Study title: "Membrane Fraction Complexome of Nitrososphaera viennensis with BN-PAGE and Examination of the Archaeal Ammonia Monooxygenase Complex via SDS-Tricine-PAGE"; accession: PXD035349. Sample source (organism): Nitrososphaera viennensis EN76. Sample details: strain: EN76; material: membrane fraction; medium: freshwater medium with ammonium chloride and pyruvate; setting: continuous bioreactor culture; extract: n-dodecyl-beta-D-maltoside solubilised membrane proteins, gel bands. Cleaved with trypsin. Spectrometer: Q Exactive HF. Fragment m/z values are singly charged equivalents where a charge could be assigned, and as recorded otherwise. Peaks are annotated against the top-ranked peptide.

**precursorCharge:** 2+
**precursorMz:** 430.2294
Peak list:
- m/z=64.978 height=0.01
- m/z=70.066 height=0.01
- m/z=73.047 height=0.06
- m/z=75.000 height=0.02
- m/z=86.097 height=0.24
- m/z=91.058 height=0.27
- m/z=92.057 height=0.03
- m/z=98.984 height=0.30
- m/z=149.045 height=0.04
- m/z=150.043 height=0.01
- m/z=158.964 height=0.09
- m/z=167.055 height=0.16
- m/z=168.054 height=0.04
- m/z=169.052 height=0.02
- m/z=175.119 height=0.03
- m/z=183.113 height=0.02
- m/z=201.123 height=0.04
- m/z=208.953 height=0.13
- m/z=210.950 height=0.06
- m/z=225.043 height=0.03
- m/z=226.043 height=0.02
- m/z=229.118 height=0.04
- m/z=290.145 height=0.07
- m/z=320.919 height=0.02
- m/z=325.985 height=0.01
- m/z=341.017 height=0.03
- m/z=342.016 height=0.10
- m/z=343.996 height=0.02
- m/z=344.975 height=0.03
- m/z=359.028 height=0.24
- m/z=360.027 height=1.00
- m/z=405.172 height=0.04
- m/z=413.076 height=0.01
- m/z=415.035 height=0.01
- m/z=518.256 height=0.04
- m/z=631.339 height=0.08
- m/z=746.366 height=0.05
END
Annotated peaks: 175.119: y1 +R, 290.145: y2 +D, 405.172: y3 +D, 518.256: y4 +I, 631.339: y5 +L, 746.366: y6 +D, 229.118: b2 +LD, 201.123: a2, 86.097: imm. L/I
Likeliest peptide: LDLIDDR [99%]
Chemical formula: C36H62N10O14; Protein match: succinate dehydrogenase (sdhB, A0A060HCL0); Protein positions: 222-228; Organism: Nitrososphaera viennensis; Order not shown by the fragments: none